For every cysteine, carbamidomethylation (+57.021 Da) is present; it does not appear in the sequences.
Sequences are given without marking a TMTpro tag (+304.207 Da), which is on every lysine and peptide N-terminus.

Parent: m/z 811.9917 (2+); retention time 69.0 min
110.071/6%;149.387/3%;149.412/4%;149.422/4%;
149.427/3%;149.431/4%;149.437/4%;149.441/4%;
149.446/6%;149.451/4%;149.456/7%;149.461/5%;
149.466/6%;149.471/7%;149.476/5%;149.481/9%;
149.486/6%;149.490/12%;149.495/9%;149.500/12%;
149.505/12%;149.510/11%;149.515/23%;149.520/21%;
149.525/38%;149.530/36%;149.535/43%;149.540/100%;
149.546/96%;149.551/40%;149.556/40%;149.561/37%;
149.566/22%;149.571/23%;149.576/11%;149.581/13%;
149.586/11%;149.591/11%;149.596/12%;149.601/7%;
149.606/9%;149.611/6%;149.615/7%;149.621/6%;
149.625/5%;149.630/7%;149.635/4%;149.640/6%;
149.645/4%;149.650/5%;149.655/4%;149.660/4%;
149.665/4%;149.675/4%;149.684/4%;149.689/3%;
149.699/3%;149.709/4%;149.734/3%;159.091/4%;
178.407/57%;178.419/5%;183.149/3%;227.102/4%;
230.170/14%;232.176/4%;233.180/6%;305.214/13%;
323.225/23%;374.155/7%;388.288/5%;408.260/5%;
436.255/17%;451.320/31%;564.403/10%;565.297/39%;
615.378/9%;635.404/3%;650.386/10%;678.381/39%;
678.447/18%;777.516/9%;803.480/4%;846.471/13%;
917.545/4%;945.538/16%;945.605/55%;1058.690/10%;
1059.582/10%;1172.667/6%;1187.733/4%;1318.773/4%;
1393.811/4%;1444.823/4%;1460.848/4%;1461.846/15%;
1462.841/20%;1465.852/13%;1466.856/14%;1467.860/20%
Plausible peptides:
* MELPAVNLK	near certain
Monoisotopic mass: 1621.9722 Da | Bond coverage: 7 of 8 | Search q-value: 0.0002 | Protein: Type-1 angiotensin II receptor-associated protein (AGTRAP, Q6RW13) | Position in protein: 1-9 | Protein's organism: Homo sapiens
Peak labels: [(305.214, "intact tag"), (408.260, "a(1)"), (436.255, "b(1)"), (451.320, "y(1)"), (564.403, "y(2)"), (565.297, "b(2)"), (650.386, "a(3)"), (678.381, "b(3)"), (678.447, "y(3)"), (777.516, "y(4)"), (803.480, "parent-NH3++"), (846.471, "b(5)"), (917.545, "a(6)"), (945.538, "b(6)"), (945.605, "y(6)"), (1058.690, "y(7)"), (1059.582, "b(7)"), (1172.667, "b(8)"), (1187.733, "y(8)")]

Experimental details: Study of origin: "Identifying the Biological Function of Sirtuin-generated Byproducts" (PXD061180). Source species: Homo sapiens. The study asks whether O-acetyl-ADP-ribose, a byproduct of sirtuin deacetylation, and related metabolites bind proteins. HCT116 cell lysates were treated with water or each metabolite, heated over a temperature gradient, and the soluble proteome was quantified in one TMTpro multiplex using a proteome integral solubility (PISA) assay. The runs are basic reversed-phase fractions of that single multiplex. Sample details: strain: HCT116; material: cell lysate; extract: soluble fraction after 48-58 °C heat gradient; multiplexed treatments: water control, O-acetyl-ADP-ribose, ADP-ribose, nicotinamide, NAD, AMP (1 mM each). Protein digestion was performed with trypsin. Instrument: Orbitrap Fusion Lumos (fragmentation by HCD).